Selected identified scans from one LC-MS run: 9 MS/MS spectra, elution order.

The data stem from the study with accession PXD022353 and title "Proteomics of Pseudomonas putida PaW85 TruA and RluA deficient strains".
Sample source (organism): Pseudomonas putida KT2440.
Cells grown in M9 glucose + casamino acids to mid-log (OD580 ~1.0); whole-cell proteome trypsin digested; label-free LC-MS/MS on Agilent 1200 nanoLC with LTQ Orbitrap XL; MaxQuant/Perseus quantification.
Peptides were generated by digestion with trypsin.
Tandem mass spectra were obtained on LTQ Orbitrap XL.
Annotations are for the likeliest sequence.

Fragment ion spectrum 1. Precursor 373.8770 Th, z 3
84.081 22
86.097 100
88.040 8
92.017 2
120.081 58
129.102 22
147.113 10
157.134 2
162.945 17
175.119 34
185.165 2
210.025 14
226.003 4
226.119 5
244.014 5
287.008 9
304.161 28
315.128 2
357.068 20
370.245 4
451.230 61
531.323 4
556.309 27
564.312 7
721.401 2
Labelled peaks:
84.081  Imm-K-NH3
86.097  Imm-L/I
88.040  Imm-D
120.081  Imm-F
175.119  y1
226.119  y3^2
304.161  y2
315.128  QAD internal
370.245  b3
451.230  y3
556.309  b5
564.312  y4
Proposed peptide: KIQADIFER
Probability correct: 99%
Also possible: none close
Modifications: none; Precursor mass error: +0.7 ppm; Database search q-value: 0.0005; Protein match: UDP-N-acetylenolpyruvoylglucosamine reductase (murB, Q88LM5); Taxon: Pseudomonas putida; Order not fixed by the main ion series: K1-Q3, A4-D5

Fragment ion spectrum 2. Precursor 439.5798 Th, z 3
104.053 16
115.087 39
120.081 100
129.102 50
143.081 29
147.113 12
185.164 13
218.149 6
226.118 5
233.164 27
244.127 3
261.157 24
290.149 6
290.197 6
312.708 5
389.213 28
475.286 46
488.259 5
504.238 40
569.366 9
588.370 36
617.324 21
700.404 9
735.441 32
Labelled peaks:
104.053  Imm-M
129.102  y1-H2O
147.113  y1
185.164  a2
244.127  y2-NH3
261.157  y2
389.213  y4
504.238  y5
569.366  b5
617.324  y6
700.404  b6
Proposed peptide: VLKDLMLDGANK
Probability correct: 99%
Also possible: none close
Modifications: none; Precursor mass error: +0.5 ppm; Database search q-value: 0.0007; Protein match: Arginine biosynthesis bifunctional protein ArgJ (argJ, P59612); Taxon: Pseudomonas putida; Order not fixed by the main ion series: V1-L5, G9-A10

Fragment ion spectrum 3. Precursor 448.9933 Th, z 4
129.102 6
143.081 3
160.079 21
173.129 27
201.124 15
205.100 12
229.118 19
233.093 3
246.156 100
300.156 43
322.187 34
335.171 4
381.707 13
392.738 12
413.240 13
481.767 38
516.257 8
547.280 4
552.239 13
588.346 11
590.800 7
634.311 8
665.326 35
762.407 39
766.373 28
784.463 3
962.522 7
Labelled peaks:
129.102  y1-H2O
201.124  a2
229.118  b2
300.156  b3
381.707  y6^2
413.240  b4
481.767  y8^2
547.280  y9^2
590.800  y10^2
634.311  y11^2
762.407  y6
962.522  y8
Proposed peptide: IDAILSSMSITDDRKK
Probability correct: 99%
Also possible: none close
Modifications: none; Precursor mass error: +2.3 ppm; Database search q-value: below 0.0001; Protein match: Lysine / arginine / ornithine ABC transporter-periplasmic binding protein (argT, Q88EH7); Taxon: Pseudomonas putida; Order not fixed by the main ion series: I1-D2, S9-I10, T11-K16

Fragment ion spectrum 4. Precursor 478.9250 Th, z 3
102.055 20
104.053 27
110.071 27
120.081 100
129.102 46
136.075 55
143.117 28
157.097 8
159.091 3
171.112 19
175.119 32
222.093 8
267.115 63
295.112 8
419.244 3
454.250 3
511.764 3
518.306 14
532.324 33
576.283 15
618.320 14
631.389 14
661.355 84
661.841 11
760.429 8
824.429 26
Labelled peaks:
102.055  Imm-E
120.081  Imm-F
143.117  a2
171.112  b2
175.119  y1
454.250  y7^2
511.764  y8^2
518.306  y4
576.283  y9^2
631.389  y5
760.429  y6
Proposed peptide: LGIEDFELSQKR
Probability correct: 99%
Also possible: none close
Modifications: none; Precursor mass error: +1.2 ppm; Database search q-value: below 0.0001; Protein match: Uncharacterized protein (PP_3708, Q88GL3); Taxon: Pseudomonas putida; Order not fixed by the main ion series: L1-G2, S9-K11

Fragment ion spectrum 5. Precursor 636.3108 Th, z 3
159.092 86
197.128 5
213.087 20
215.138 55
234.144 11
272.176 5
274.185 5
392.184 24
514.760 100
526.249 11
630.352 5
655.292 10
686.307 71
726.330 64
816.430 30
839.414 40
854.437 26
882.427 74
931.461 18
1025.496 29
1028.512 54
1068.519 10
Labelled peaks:
159.092  Imm-W
197.128  PV internal
234.144  y2
392.184  b7^2
526.249  y4
655.292  y5
686.307  b6
726.330  y6
839.414  y7
854.437  a8
882.427  b8
1025.496  y8
1068.519  b9
Proposed peptide: LRDDGEPVWLAEYESK
Probability correct: 99%
Also possible: none close
Modifications: none; Precursor mass error: -0.2 ppm; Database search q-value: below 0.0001; Protein match: NADH-quinone oxidoreductase subunit F (nuoF, Q88FH3); Taxon: Pseudomonas putida; Order not fixed by the main ion series: L1-E6, Y13-E14, S15-K16
Another precursor seems to contribute: EIPDWNIEVR [z=2] - y2 274.185, y5 630.352, y6 816.430, y7 931.461, y8 1028.512

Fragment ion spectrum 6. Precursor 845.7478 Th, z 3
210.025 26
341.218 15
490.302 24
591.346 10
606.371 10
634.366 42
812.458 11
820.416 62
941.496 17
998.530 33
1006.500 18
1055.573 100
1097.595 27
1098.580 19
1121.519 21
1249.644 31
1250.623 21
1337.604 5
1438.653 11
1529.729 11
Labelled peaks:
490.302  y4
591.346  y5
812.458  b7
820.416  y8
941.496  b8
998.530  b9
1006.500  y9
1097.595  b10
1121.519  y10
1337.604  y12
1438.653  y13
1529.729  b14
Proposed peptide: IRNELSVEGVTSEDWGGDTPFVK
Probability correct: 90%
Also possible: none close
Modifications: none; Precursor mass error: -2.9 ppm; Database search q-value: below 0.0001; Protein match: Translation initiation factor IF-2 (infB, Q88DV7); Taxon: Pseudomonas putida; Order not fixed by the main ion series: I1-V7, S12-E13, G16-D18, P20-K23

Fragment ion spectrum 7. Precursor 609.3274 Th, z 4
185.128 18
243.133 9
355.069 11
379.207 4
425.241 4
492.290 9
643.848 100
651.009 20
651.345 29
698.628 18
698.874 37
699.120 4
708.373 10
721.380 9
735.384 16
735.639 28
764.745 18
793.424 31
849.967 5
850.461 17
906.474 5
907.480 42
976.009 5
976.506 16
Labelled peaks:
185.128  AI internal
243.133  IE internal
379.207  y3
492.290  y4
643.848  y12^2
651.009  y18^3
651.345  y18^3 13C
708.373  y13^2
764.745  y21^3
793.424  y15^2
849.967  y16^2
906.474  b9
907.480  b18^2
976.009  y18^2
Proposed peptide: AAIEVHDIGLEPVRNAAGELGFR
Probability correct: 90%
Also possible: none close
Modifications: none; Precursor mass error: +1.7 ppm; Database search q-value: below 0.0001; Protein match: Sulphite reductase hemoprotein, beta subunit (cysI, Q88KB9); Taxon: Pseudomonas putida; Order not fixed by the main ion series: I3-V5, H6-D7, P12-G18, G21-R23

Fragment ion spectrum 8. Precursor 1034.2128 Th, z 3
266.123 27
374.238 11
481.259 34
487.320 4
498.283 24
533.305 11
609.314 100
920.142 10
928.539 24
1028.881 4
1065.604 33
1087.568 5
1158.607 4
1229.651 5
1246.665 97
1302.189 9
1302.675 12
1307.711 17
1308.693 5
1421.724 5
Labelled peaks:
266.123  HQ internal
374.238  y3
481.259  b4
487.320  y4
533.305  y9^2
609.314  b5
928.539  y8
1065.604  y9
1246.665  y23^2
1302.189  y24-NH3^2
1307.711  y11
Proposed peptide: VMIHQPLGGFQGQATDIEIHAQEILNIK
Probability correct: 90%
Also possible: none close
Modifications: none; Precursor mass error: -0.3 ppm; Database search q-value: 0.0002; Protein match: ATP-dependent Clp protease proteolytic subunit (clpP, Q88KJ0); Taxon: Pseudomonas putida; Order not fixed by the main ion series: V1-H4, P6-I17, E18-I19, A21-I24, N26-K28

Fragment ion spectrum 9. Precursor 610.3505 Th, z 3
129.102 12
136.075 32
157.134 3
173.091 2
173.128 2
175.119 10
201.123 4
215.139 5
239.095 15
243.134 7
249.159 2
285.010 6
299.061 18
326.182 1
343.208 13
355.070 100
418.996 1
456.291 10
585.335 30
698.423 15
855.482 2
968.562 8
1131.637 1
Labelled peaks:
136.075  Imm-Y
175.119  y1
215.139  a2
243.134  b2
326.182  y3-NH3
343.208  y3
456.291  y4
585.335  y5
698.423  y6
855.482  b7
968.562  b8
1131.637  b9
Proposed peptide: ELLKEIELYIELPAR
Probability correct: 99%
Also possible: none close
Modifications: none; Precursor mass error: -2.7 ppm; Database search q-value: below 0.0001; Protein match: Glutathione S-transferase (Pput_0205, P82998); Taxon: Pseudomonas putida; Order not fixed by the main ion series: E1-L2, L3-E7, P13-A14